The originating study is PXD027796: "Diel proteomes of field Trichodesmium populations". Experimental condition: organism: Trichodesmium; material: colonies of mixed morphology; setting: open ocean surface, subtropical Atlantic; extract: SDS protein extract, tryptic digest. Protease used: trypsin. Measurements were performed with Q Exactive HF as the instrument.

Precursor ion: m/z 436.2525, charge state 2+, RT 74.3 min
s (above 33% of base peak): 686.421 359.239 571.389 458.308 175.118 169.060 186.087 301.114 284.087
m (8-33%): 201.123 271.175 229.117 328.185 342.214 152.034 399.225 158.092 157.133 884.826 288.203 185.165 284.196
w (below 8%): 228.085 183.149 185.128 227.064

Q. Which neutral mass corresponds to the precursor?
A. Subtract 1.00728 from the m/z and multiply the result by 2: 870.490 Da.

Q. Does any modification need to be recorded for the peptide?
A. Modifications to report: none.

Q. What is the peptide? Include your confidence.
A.
1) GQDLVAIR [0.98]

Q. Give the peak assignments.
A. {"157.133": "int. AI-CO", "158.092": "a(2)", "169.060": "b(2)-NH3", "175.118": "y(1)", "185.128": "int. AI", "186.087": "b(2)", "201.123": "int. DL-CO", "229.117": "int. DL", "271.175": "y(2)-NH3", "284.087": "b(3)-NH3", "284.196": "int. LVA", "288.203": "y(2)", "301.114": "b(3)", "328.185": "int. DLV", "342.214": "y(3)-NH3", "359.239": "y(3)", "399.225": "y(7)-NH3++", "458.308": "y(4)", "571.389": "y(5)", "686.421": "y(6)"}

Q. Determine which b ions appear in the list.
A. b2 and b3.